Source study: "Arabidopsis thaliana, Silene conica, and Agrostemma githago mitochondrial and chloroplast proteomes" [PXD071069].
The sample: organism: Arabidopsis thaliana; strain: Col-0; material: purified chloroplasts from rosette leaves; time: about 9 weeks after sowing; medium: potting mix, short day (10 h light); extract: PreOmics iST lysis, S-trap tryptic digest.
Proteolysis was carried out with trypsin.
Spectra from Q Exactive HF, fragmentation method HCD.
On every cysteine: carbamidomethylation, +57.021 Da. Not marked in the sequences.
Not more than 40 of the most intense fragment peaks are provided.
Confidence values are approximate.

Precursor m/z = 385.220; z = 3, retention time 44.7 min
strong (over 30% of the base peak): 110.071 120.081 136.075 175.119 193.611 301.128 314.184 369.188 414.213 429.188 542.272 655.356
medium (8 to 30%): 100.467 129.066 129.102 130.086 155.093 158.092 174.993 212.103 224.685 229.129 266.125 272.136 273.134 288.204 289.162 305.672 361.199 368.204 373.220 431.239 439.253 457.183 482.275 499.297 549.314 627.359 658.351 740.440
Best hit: IYHQLIPNR (confidence 0.99)
Modifications: none
Calculated mass: 1152.6404 Da
Backbone bonds with an ion: 7 of 8
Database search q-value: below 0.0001
Neutral mass: 1152.638 Da
Residues whose order the peaks leave open: I1-Y2
Ion assignments:
175.119  y1 +R
289.162  y2 +N
193.611  y3++ +P
499.297  y4 +I
740.440  y6 +QL
439.253  y7++ +H
414.213  b3 +IYH
542.272  b4 +Q
655.356  b5 +L
158.092  y1-NH3
272.136  y2-NH3
368.204  y3-H2O
369.188  y3-NH3
482.275  y4-NH3
627.359  a5
212.103  internal PN
266.125  internal HQ
273.134  internal YH-CO
301.128  internal YH
429.188  internal YHQ
110.071  imm(H)
136.075  imm(Y)